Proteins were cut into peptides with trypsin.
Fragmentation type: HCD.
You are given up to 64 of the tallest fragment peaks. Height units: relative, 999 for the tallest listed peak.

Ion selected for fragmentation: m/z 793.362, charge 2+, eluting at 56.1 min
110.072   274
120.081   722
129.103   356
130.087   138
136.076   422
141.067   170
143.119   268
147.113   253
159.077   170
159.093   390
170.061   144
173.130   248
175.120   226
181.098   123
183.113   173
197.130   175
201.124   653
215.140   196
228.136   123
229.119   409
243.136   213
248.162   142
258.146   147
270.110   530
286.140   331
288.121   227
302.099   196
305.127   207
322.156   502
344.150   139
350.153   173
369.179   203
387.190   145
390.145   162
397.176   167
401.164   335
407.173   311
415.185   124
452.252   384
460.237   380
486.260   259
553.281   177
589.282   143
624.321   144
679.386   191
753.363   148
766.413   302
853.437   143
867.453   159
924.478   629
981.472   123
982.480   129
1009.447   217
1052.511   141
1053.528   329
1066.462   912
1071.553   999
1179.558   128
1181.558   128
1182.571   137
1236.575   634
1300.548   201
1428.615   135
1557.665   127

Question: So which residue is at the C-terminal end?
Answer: Arginine (R).

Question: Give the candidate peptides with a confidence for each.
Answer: WYGIGGSFEEPMGR (prob. 0.99)

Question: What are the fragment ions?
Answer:
m/z 175.12: y1
m/z 460.24: y4
m/z 589.28: y5
m/z 1009.45: y9
m/z 1066.46: y10
m/z 1179.56: y11
m/z 1236.58: y12
m/z 350.15: b2
m/z 407.17: b3
m/z 322.16: a2
m/z 228.14: internal GIG
m/z 120.08: imm(F)
m/z 136.08: imm(Y)
m/z 159.09: imm(W)
Probable co-eluting peptide: VEDGIFGTSGGIGFTK/2 at m/z 792.90, with y1 147.11, b2 229.12, y2 248.16, b3 344.15, y4 452.25, y7 679.39, y8 766.41, y10 924.48, y11 1071.55